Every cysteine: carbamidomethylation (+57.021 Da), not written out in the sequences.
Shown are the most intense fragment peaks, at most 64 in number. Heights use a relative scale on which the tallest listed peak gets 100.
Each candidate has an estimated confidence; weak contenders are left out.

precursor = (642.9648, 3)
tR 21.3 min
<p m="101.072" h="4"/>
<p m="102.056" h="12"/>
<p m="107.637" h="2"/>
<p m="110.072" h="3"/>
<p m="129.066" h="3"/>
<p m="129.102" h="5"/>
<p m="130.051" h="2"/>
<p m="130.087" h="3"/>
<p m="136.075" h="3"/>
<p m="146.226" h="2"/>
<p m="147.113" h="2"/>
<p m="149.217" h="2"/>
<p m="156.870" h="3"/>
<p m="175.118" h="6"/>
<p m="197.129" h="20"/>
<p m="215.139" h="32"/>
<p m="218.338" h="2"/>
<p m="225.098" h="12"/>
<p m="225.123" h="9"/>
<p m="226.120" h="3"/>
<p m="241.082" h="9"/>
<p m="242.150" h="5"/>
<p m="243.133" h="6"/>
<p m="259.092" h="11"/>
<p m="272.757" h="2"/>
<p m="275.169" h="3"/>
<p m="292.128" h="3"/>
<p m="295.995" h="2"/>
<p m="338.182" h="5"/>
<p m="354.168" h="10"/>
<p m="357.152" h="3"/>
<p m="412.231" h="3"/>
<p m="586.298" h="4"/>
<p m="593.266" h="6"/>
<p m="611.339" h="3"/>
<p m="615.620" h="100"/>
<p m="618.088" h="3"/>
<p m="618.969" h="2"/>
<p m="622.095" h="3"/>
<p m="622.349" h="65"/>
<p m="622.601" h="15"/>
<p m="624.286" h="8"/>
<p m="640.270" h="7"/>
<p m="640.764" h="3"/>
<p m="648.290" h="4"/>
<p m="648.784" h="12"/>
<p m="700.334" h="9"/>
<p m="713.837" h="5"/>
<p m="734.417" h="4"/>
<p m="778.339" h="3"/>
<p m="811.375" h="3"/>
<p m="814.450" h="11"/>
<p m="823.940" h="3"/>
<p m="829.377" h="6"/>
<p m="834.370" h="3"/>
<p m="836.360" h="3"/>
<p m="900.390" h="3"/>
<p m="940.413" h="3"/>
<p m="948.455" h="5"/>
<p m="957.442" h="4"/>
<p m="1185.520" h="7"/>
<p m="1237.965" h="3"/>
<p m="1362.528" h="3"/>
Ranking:
1. ELEELQNNQENSSHQK (very strong)
Modified residues: none
Molecular formula: C77H123N25O33
Calculated mass: 1925.8715 Da
Precursor mass error: +0.5 ppm
Intensity explained: 32%
Backbone bonds with an ion: 10 of 15
Observed mass: 1925.873 Da
Peaks accounted for:
a2+	215.139
a1+	102.056
y11-NH3++	648.784
b3-H2O+	354.168
b2-H2O+	225.123
y6+	700.334
y10+	1185.520
y7+	829.377
y10++	593.266
b2+	243.133
y12++	713.837
y1-H2O+	129.102
y5+	586.298
y8+	957.442
y11-H2O++	648.290
Imm-Q	101.072
y7-H2O+	811.375
Imm-H	110.072
y2+	275.169
y3+	412.231
y8-NH3+	940.413
internal QNN	357.152
y1-NH3+	130.087
y14-NH3++	834.370
y1+	147.113

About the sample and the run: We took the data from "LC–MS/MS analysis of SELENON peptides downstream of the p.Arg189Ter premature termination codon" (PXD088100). Material from Homo sapiens was analysed. Whole-cell lysates or FLAG immunoprecipitates were gel-separated, reduced, alkylated and digested in-gel with trypsin. Analysis used EASY-nLC 1000 nano-LC-MS/MS on a Q Exactive Plus. Sample details: strain: HEK293; material: cultured cells; genotype: expressing SELENON R189* nonsense variant (FLAG-tagged); treatment: sodium selenite; dose: 1 µM; extract: whole-cell lysate, gel-separated. Proteins were subjected to digestion with trypsin. Fragmentation = HCD.